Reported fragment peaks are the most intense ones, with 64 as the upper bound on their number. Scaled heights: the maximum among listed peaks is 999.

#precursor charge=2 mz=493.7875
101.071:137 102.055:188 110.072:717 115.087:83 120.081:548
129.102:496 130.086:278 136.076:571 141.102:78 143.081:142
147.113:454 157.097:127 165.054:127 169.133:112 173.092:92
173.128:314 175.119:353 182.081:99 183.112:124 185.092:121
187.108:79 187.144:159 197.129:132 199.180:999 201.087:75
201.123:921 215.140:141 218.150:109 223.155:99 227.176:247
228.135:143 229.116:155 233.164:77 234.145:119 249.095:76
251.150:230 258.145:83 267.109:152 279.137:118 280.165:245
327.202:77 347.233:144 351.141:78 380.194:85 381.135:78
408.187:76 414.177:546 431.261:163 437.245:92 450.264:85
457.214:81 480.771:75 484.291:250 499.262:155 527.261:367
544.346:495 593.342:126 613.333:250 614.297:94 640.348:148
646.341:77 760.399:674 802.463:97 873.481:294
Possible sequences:
1. ILFEHLSK (0.99)
Precursor mass error: +0.8 ppm; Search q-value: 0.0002; Order taken from the database: none
What each peak is: 147.113 [y1], 234.145 [y2], 347.233 [y3], 484.291 [y4], 613.333 [y5], 760.399 [y6], 873.481 [y7], 437.245 [y7^2], 227.176 [b2], 640.348 [b5], 129.102 [y1-18], 130.086 [y1-17], 199.180 [a2], 380.194 [internal EHL], 414.177 [internal FEH], 527.261 [internal LFEH], 102.055 [imm E], 110.072 [imm H], 120.081 [imm F]

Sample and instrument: The origin of the sample is Drosophila melanogaster. Proteolysis was carried out with trypsin. Fragmentation was carried out by HCD, with Q Exactive as the instrument.